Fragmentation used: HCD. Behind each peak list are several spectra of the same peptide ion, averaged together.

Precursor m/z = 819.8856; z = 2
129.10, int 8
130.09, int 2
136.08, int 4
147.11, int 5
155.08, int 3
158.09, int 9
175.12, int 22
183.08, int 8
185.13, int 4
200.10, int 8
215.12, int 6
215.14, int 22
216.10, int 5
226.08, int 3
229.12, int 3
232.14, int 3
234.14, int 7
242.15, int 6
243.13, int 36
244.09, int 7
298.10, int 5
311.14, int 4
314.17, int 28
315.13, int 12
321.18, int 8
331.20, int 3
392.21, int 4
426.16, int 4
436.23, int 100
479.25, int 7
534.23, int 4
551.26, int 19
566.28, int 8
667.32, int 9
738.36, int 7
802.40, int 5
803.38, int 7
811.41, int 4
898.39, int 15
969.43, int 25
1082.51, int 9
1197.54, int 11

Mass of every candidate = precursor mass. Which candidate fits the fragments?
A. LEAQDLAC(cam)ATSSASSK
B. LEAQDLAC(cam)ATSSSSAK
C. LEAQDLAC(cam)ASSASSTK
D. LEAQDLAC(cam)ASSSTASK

A - LEAQDLAC(cam)ATSSASSK. Looking at matched b and y ions, we get 14 for A, 12 for B, 9 for C and 10 for D.

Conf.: 0.99
Annotated peaks: 129.10 (y1-H2O), 130.09 (y1-NH3), 147.11 (y1), 185.13 (int LA), 200.10 (int AQ), 215.14 (a2), 216.10 (int QD-CO), 229.12 (int DL), 234.14 (y2), 243.13 (b2), 244.09 (int QD), 314.17 (b3), 315.13 (int AQD), 321.18 (y3), 392.21 (y4), 479.25 (y5), 566.28 (y6), 667.32 (y7), 738.36 (y8), 898.39 (y9), 969.43 (y10), 1082.51 (y11), 1197.54 (y12)